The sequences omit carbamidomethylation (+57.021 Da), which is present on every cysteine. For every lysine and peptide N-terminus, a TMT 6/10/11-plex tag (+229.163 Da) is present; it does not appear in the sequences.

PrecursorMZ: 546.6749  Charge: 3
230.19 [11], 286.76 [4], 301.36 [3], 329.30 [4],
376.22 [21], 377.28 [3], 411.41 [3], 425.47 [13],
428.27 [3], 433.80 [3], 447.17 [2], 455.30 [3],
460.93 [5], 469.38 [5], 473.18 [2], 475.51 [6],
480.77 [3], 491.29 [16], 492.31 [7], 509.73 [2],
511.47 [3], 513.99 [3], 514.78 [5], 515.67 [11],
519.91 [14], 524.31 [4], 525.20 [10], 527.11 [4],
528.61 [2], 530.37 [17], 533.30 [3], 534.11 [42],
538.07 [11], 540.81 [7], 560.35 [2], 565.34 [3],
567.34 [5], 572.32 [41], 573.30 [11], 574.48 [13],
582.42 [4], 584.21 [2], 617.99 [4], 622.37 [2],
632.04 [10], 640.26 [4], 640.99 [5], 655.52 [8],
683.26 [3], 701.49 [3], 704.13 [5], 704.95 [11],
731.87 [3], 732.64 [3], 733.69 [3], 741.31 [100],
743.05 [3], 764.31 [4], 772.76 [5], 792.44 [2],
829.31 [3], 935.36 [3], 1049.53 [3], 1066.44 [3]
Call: VVRPQGAEPVK [0.99]
Mods: only the fixed ones
Intensity explained: 34%
Bonds covered: 7 of 10
Residues the ladder does not order: R3-G6
Fragment ions: [(376.22, "y1 +K"), (475.51, "y2 +V"), (572.32, "y3 +P"), (701.49, "y4 +E"), (655.52, "y10^2"), (329.30, "b1 +V"), (428.27, "b2 +V"), (433.80, "b6^2"), (469.38, "b7^2 +A"), (534.11, "b8^2 +E"), (582.42, "b9^2 +P"), (632.04, "b10^2 +V"), (301.36, "a1"), (525.20, "b8-H2O^2 or b8-NH3^2"), (377.28, "y1 isotope"), (573.30, "y3 isotope")]

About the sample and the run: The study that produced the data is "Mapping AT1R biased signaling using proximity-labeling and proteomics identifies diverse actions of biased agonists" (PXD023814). The sample analysed here came from Homo sapiens. Sample details: material: cells (streptavidin-enriched proximity-labeled proteins); genotype: doxycycline-inducible AT1R-APEX overexpression; extract: biotin-streptavidin enrichment; method: TMT multiplexed labeling, Orbitrap. Protein cleavage by trypsin. Dissociation method: CID. Fragments were measured at unit resolution, so match them within 0.5 m/z.